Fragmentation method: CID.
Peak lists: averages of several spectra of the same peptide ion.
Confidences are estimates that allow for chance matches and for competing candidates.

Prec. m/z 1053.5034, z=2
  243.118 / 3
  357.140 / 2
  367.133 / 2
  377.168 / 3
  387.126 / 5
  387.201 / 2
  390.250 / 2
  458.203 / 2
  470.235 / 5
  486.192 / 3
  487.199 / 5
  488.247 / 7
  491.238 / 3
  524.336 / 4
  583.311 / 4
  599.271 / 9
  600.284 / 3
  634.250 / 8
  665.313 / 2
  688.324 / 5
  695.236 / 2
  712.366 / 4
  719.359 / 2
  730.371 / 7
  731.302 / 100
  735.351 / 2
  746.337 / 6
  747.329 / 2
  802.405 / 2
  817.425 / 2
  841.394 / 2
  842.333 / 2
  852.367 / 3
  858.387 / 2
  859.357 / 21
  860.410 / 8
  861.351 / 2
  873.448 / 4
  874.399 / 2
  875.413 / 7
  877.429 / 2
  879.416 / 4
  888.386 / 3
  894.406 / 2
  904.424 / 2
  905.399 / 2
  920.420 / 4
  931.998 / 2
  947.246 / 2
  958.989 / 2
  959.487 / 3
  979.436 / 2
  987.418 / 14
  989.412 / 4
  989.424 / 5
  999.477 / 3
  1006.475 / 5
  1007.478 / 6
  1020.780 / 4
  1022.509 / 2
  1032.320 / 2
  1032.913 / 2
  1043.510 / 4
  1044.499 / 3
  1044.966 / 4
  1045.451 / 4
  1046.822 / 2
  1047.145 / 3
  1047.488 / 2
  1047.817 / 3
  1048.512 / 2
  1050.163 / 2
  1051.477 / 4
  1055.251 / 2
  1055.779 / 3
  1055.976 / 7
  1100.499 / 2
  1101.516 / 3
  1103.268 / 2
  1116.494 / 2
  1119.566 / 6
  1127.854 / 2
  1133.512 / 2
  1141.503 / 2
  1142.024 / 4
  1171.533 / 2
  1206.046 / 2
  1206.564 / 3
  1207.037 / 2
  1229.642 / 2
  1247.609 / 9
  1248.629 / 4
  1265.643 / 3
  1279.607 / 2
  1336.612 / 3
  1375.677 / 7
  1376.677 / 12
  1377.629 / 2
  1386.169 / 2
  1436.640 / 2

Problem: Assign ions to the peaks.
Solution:
y3 +DSR: 377.168
y5 +PC[+57.0215]: 634.250
y6 +P: 731.302
y7 +Q: 859.357
y8 +Q: 987.418
y9 +L: 1100.499
b3 +LC[+57.0215]L: 387.201
b4 +T: 488.247
b6 +LE: 730.371
b8 +EF: 1006.475
b9 +L: 1119.566
b10 +Q: 1247.609
b11 +Q: 1375.677
y7-NH3: 842.333
b4-H2O: 470.235
b5-H2O: 583.311
b6-H2O: 712.366
b7-H2O: 841.394
p-H2O²⁺: 1044.499
p-NH3²⁺: 1044.966
b8+i: 1007.478
p-NH3²⁺+i: 1045.451
b10+i: 1248.629

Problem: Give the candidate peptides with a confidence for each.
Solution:
1) LC[+57.0215]LTLEEFLQQPPC[+57.0215]DSR (confidence 99%)

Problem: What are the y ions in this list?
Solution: y3, y5, y6, y7, y8 and y9.

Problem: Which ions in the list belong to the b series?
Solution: b3, b4, b6, b8, b9, b10 and b11.